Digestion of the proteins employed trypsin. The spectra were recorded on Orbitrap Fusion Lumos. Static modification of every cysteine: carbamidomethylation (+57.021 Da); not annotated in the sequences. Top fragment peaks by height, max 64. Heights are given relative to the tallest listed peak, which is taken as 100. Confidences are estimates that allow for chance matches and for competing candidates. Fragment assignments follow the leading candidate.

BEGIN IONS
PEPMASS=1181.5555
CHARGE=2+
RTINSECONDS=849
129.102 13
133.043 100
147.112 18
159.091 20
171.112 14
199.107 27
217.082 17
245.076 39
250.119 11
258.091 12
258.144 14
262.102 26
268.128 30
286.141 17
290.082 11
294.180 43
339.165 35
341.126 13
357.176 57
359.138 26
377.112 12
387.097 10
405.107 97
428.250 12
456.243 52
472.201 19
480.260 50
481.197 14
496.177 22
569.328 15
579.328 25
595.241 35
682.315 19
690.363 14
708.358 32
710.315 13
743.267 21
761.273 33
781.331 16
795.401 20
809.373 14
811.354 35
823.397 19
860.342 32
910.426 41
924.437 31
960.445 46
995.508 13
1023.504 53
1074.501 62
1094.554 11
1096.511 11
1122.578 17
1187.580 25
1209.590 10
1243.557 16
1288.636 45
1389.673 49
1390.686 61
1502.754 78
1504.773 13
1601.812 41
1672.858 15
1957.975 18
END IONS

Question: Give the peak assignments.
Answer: 147.112 y1 +K; 294.180 y2 +F; 480.260 y3 +W; 579.328 y4 +V; 708.358 y5 +E; 823.397 y6 +D; 960.445 y7 +H; 1074.501 y8 +N; 1187.580 y9 +I; 1288.636 y10 +T; 1389.673 y11 +T; 1502.754 y12 +I; 1601.812 y13 +V; 1672.858 y14 +A; 1957.975 y17 +PTS; 245.076 b2 +DE; 405.107 b3 +C; 761.273 b7; 860.342 b8 +V; 129.102 y1-H2O; 690.363 y5-H2O; 387.097 b3-H2O; 743.267 b7-H2O; 217.082 a2; 377.112 a3; 171.112 int(AV); 199.107 int(PT); 258.091 int(CP); 258.144 int(SAV); 268.128 int(PTS-H2O); 286.141 int(PTS); 290.082 int(EC); 341.126 int(CPT-H2O); 357.176 int(PTSA); 359.138 int(CPT); 456.243 int(PTSAV); 496.177 int(NHDE); 569.328 int(PTSAVI); 133.043 C(cam) immonium; 159.091 W immonium; 1390.686 y11 isotope

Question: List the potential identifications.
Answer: DECPTSAVITTINHDEVWFK (confident)

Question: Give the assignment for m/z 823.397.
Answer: The ion y6 gives the peak at m/z 823.397; it corresponds to the last 6 residues (DEVWFK), charge 1+.